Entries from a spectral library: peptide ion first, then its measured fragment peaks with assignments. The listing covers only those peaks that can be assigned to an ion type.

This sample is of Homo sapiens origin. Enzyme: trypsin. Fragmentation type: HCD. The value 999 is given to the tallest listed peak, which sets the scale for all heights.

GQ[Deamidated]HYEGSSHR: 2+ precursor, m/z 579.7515
110.072 ... 713 = imm(H)
112.087 ... 17 = imm(R-NH3)
136.076 ... 19 = imm(Y)
159.077 ... 52 = a2
175.119 ... 190 = y1
267.109 ... 43 = internal-Q[Deamidated]H
273.135 ... 92 = internal-HY-CO
295.152 ... 47 = y2-NH3
296.135 ... 14 = a3
301.130 ... 107 = internal-HY
306.120 ... 294 = b3-H2O
312.177 ... 21 = y2
324.131 ... 476 = b3
399.211 ... 49 = y3
430.172 ... 25 = internal-Q[Deamidated]HY
477.713 ... 17 = y8-H2O(2+)
478.209 ... 23 = y8-NH3(2+)
486.243 ... 45 = y4
486.718 ... 596 = y8(2+)
542.236 ... 17 = y9-H2O(2+)
543.264 ... 364 = y5
570.744 ... 15 = parent-H2O(2+)
588.240 ... 15 = a5
616.239 ... 48 = b5
654.297 ... 73 = y6-H2O
655.284 ... 20 = y6-NH3
672.306 ... 686 = y6
817.357 ... 25 = y7-H2O
818.345 ... 58 = y7-NH3
835.369 ... 999 = y7
972.426 ... 89 = y8
Conf.: 99%

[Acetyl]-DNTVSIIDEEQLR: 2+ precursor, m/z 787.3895
101.071 ... 54 = imm(Q)
102.055 ... 81 = imm(E)
130.050 ... 50 = a1
158.093 ... 57 = y1-NH3
173.129 ... 74 = internal-TV-CO
175.119 ... 336 = y1
183.113 ... 50 = internal-TV-H2O
198.087 ... 70 = internal-NT-H2O
201.123 ... 107 = internal-TV
216.098 ... 86 = internal-NT
244.093 ... 58 = a2
254.077 ... 169 = b2-H2O
255.060 ... 106 = b2-NH3
258.108 ... 38 = internal-EQ
272.087 ... 351 = b2
288.203 ... 70 = y2
345.140 ... 93 = a3
355.124 ... 701 = b3-H2O
373.135 ... 382 = b3
399.234 ... 32 = y3-NH3
416.261 ... 138 = y3
454.191 ... 135 = b4-H2O
487.202 ... 38 = internal-IDEE
541.223 ... 103 = b5-H2O
545.305 ... 167 = y4
656.341 ... 57 = y5-H2O
674.346 ... 512 = y5
789.373 ... 406 = y6
902.457 ... 613 = y7
1015.543 ... 250 = y8
1084.566 ... 39 = y9-H2O
1102.574 ... 999 = y9
1201.643 ... 212 = y10
1302.689 ... 51 = y11
Conf.: 99%

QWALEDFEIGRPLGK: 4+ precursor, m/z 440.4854
120.082 ... 999 = imm(F)
129.104 ... 123 = y1-H2O
130.087 ... 88 = y1-NH3
147.113 ... 92 = y1
157.135 ... 43 = internal-AL-CO
185.129 ... 68 = internal-AL
204.136 ... 92 = y2
215.140 ... 128 = internal-LE-CO
235.110 ... 392 = internal-DF-CO
243.136 ... 72 = internal-LE
249.125 ... 119 = internal-FE-CO
263.104 ... 94 = internal-DF
277.119 ... 122 = internal-FE
298.119 ... 79 = b2-NH3
314.202 ... 469 = y6(2+)
315.148 ... 106 = b2
339.535 ... 70 = y9(3+)
358.166 ... 73 = internal-LED
368.173 ... 123 = b3-H2O
369.160 ... 113 = b3-NH3
370.746 ... 657 = y7(2+)
386.185 ... 399 = b3
392.148 ... 78 = internal-EDF
426.261 ... 498 = y8-H2O(2+)
435.266 ... 237 = y8(2+)
481.259 ... 105 = b4-H2O
499.271 ... 123 = b4
508.800 ... 221 = y9(2+)
566.314 ... 228 = y10(2+)
627.398 ... 908 = y6
687.375 ... 116 = y12(2+)
725.336 ... 108 = b6-H2O
740.485 ... 519 = y7
743.348 ... 64 = b6
869.529 ... 225 = y8
1131.628 ... 90 = y10
Conf.: 99%

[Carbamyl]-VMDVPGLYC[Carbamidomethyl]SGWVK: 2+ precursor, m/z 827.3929
129.102 ... 38 = y1-H2O
130.086 ... 28 = y1-NH3
133.043 ... 11 = imm(C(cam))
136.076 ... 36 = imm(Y)
147.113 ... 45 = y1
155.082 ... 45 = internal-PG
159.092 ... 16 = imm(W)
187.108 ... 18 = internal-DV-CO
197.128 ... 10 = internal-VP
215.103 ... 10 = internal-DV
244.108 ... 11 = internal-GW
246.127 ... 85 = a2
246.181 ... 32 = y2
268.166 ... 64 = internal-PGL
274.122 ... 439 = b2
305.092 ... 18 = internal-C[Carbamidomethyl]SG
324.101 ... 16 = internal-YC[Carbamidomethyl]
331.140 ... 30 = internal-SGW
361.155 ... 48 = a3
371.139 ... 12 = b3-H2O
389.149 ... 999 = b3
430.208 ... 14 = internal-SGWV
431.229 ... 55 = internal-PGLY
432.260 ... 23 = y3
460.223 ... 81 = a4
488.218 ... 44 = b4
489.283 ... 49 = y4
491.172 ... 33 = internal-C[Carbamidomethyl]SGW
576.315 ... 86 = y5
583.788 ... 49 = y10(2+)
591.261 ... 36 = internal-PGLYC[Carbamidomethyl]
678.293 ... 23 = internal-PGLYC[Carbamidomethyl]S
736.348 ... 107 = y6
899.411 ... 97 = y7
1012.495 ... 27 = y8
1069.516 ... 85 = y9
1148.561 ... 15 = y10-H2O
1166.569 ... 631 = y10
1265.638 ... 31 = y11
1380.665 ... 61 = y12
Conf.: 99%

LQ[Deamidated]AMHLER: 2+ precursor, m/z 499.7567
110.071 ... 237 = imm(H)
158.092 ... 21 = y1-NH3
175.118 ... 225 = y1
215.138 ... 469 = a2
243.133 ... 425 = b2
251.149 ... 24 = internal-HL
269.105 ... 27 = internal-MH
277.654 ... 184 = y4(2+)
304.160 ... 106 = y2
314.170 ... 240 = b3
340.142 ... 31 = internal-AMH
343.174 ... 151 = y5(2+)
378.694 ... 226 = y6(2+)
400.218 ... 29 = y3-NH3
417.243 ... 244 = y3
434.208 ... 215 = y7-H2O(2+)
443.213 ... 167 = y7(2+)
554.303 ... 491 = y4
582.266 ... 36 = b5
685.343 ... 294 = y5
739.348 ... 25 = y6-NH3
756.378 ... 999 = y6
867.409 ... 32 = y7-H2O
885.419 ... 221 = y7
Conf.: 99%